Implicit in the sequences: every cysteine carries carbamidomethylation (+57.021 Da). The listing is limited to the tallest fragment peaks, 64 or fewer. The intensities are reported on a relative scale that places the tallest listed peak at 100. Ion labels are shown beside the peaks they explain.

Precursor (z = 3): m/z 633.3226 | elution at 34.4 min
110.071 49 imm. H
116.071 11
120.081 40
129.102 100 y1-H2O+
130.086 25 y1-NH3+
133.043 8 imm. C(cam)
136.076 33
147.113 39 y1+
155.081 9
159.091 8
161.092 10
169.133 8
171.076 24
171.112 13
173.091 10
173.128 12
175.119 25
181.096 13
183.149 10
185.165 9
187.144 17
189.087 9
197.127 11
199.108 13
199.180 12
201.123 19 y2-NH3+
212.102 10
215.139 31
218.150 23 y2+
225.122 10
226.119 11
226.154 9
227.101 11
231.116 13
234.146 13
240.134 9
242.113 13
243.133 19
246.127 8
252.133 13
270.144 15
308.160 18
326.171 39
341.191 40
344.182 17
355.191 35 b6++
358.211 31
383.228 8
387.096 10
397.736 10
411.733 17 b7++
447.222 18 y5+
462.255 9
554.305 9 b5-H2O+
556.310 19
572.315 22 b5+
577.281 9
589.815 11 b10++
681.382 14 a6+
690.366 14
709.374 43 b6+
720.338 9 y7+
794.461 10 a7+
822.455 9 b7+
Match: NSRLTHLLQDCLGGDAK
ID confidence: high, 90%
Mods: only the fixed ones; Calculated monoisotopic mass: 1896.9476 Da; Explained intensity: 39%; Precursor neutral mass: 1896.946 Da

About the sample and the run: Sample details: run type: standard. Note that fragmentation was by HCD. No biological sample was used; the peptides were synthesised.